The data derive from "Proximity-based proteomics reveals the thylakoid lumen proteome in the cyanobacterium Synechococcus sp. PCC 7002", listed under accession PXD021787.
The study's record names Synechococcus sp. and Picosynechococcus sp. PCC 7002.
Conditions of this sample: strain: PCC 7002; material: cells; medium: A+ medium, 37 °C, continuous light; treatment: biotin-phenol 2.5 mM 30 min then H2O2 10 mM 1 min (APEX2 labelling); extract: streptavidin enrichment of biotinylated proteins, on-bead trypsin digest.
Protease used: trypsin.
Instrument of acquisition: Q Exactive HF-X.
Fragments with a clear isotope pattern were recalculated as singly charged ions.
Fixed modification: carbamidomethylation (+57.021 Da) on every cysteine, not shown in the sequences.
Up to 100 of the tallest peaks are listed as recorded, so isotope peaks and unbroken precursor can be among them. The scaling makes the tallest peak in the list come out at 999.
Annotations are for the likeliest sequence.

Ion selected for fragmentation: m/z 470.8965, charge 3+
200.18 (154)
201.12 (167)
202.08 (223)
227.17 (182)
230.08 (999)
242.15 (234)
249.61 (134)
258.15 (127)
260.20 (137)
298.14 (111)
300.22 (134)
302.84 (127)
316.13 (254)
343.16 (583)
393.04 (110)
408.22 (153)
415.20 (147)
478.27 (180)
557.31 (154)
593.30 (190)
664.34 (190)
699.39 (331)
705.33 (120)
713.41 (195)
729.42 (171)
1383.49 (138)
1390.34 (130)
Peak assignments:
260.20 y2
478.27 y4
593.30 y5
664.34 y6
Peptide matches:
1) GFPAM[+15.9949]VGAADAM[+15.9949]LK | probable
Formula: C61H99N15O19S2
Theoretical neutral mass: 1409.6683 Da
Protein match: BMC domain-containing protein (L3556_15060, A0ABT6F327)
Position in protein: 124-137
Order taken from the database: G1-A8, A11-M12, L13-K14